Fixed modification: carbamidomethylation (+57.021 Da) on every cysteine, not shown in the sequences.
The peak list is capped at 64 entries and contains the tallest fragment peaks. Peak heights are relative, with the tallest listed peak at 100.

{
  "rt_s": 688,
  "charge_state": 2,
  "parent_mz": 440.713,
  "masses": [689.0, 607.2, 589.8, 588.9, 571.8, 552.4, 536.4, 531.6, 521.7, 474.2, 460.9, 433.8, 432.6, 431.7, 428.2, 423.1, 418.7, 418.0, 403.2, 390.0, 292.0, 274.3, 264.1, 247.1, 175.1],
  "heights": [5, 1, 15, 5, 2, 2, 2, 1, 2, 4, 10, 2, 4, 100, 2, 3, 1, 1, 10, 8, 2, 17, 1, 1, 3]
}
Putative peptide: QYDAEVR
Reliability: confident, 99%
Molecular formula: C37H57N11O14; Intensity explained: 70%; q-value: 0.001; Species: Trichococcus patagoniensis; Neutral mass: 879.411 Da; Order taken from the database: Q1-D3
Labelled peaks: 431.7 = prec-H2O²⁺ | 274.3 = y2 | 403.2 = y3 | 390.0 = b3-NH3 | 474.2 = y4 | 175.1 = y1

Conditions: Source organism: Trichococcus patagoniensis. The sample: strain: DSM 18806T; material: cells; treatment: growth at 0 °C; extract: French press lysate, in-gel tryptic digest; fraction: gel slice b. Digestion enzyme: trypsin. These are CID spectra acquired on LTQ Orbitrap. Fragment tolerance: 0.5 m/z.